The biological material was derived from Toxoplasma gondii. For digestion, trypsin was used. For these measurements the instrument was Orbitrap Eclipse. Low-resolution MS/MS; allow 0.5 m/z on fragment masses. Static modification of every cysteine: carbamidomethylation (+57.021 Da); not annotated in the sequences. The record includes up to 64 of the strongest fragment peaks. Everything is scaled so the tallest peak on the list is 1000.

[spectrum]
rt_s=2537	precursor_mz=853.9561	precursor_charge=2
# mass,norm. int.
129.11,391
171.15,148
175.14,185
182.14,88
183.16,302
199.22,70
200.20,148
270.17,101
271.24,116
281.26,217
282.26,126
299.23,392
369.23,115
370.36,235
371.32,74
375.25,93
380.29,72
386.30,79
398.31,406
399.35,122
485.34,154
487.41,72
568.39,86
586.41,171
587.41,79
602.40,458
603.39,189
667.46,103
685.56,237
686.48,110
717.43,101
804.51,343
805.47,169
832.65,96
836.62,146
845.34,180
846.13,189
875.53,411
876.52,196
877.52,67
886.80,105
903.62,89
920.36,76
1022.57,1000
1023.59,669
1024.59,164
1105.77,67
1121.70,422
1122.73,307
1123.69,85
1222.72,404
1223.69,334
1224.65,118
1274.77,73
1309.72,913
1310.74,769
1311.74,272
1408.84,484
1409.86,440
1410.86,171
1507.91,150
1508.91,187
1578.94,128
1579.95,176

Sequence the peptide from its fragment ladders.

With m/z 853.9561 and charge 2+, the precursor has a neutral mass of 1705.898 Da.

Series: y; read from: C-terminus; start: water plus a proton (19.018):
y1 175.14: +156.12 = R
y3 375.25: +200.11 = a gap (could be A + E, or L/I + S, or T + V, in either order)
y5 602.40: +227.15 = a gap (could be A + R, or K/Q + V, or L/I + N, in either order)
y6 717.43: +115.03 = D
y7 804.51: +87.08 = S
y8 875.53: +71.02 = A
y9 1022.57: +147.04 = F
y10 1121.70: +99.13 = V
y11 1222.72: +101.02 = T
y12 1309.72: +87.00 = S
y13 1408.84: +99.12 = V
y14 1507.91: +99.07 = V
y15 1578.94: +71.03 = A
From the final y ion to the whole peptide (MH+): 127.96 = K/Q

b ladder, read from the N-terminal end, beginning with a proton (1.007):
b2 200.20: +199.19 = a gap (could be A + K/Q, in either order)
b3 299.23: +99.03 = V
b4 398.31: +99.08 = V
b5 485.34: +87.03 = S
b6 586.41: +101.07 = T
b7 685.56: +99.15 = V
b8 832.65: +147.09 = F
b9 903.62: +70.97 = A
b11 1105.77: +202.15 = a gap (could be A + M, or D + S, or T + T, in either order)

Combined: (K/Q)AVVSTVFASD{227.15}{200.11}R. These steps give only the mass of each gap.

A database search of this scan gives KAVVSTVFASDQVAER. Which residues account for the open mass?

- QV: calculated 227.127, observed 227.15
- AE: calculated 200.080, observed 200.11
Calculated mass 1705.900 Da; observed 1705.898 Da.

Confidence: 0.99
Peak labels: 175.14: y1, 375.25: y3, 602.40: y5, 717.43: y6, 804.51: y7, 875.53: y8, 1022.57: y9, 1121.70: y10, 1222.72: y11, 1309.72: y12, 1408.84: y13, 1507.91: y14, 1578.94: y15, 200.20: b2, 299.23: b3, 398.31: b4, 485.34: b5, 586.41: b6, 685.56: b7, 832.65: b8, 903.62: b9, 1105.77: b11, 182.14: b2-H2O, 183.16: b2-NH3, 281.26: b3-H2O, 380.29: b4-H2O, 568.39: b6-H2O, 667.46: b7-H2O, 271.24: a3, 370.36: a4, 845.34: precursor-H2O^2+, 399.35: b4 13C, 587.41: b6 13C, 603.39: y5 13C, 686.48: b7 13C, 805.47: y7 13C, 876.52: y8 13C, 1023.59: y9 13C, 1122.73: y10 13C, 1223.69: y11 13C, 1310.74: y12 13C, 1409.86: y13 13C